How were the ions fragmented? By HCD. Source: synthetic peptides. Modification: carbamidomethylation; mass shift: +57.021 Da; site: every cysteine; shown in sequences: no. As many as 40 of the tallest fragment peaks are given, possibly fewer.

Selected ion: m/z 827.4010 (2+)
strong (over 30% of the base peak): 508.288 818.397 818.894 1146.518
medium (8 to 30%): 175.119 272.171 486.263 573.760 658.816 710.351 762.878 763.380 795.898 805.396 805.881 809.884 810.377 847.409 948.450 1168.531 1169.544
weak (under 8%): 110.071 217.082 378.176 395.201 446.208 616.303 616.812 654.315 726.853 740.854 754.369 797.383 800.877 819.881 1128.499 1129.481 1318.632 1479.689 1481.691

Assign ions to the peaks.
175.119 -> y1 +R, 395.201 -> y3 +GY, 508.288 -> y4 +I, 710.351 -> y6 +SD, 847.409 -> y7 +H, 948.450 -> y8 +T, 1168.531 -> y10 +GY, 762.878 -> y13++ +SLR, 217.082 -> b2 +ES, 486.263 -> b4 +LR, 1146.518 -> b10, 573.760 -> b10++, 658.816 -> b12++ +IG, 1479.689 -> b13 +Y, 378.176 -> y3-NH3, 654.315 -> y11-NH3++, 754.369 -> y13-NH3++, 1128.499 -> b10-H2O, 1129.481 -> b10-NH3, 818.397 -> precursor-H2O++, 818.894 -> precursor-NH3++, 110.071 -> imm(H), 763.380 -> y13++ isotope

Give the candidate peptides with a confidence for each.
ESLRGYTHSDIGYR (firm)

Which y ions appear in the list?
y1, y3, y4, y6, y7, y8, y10 and y13.

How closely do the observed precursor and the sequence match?
theoretical_mz=827.4026; error=-2.0 ppm.

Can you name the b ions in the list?
b2, b4, b10, b12 and b13.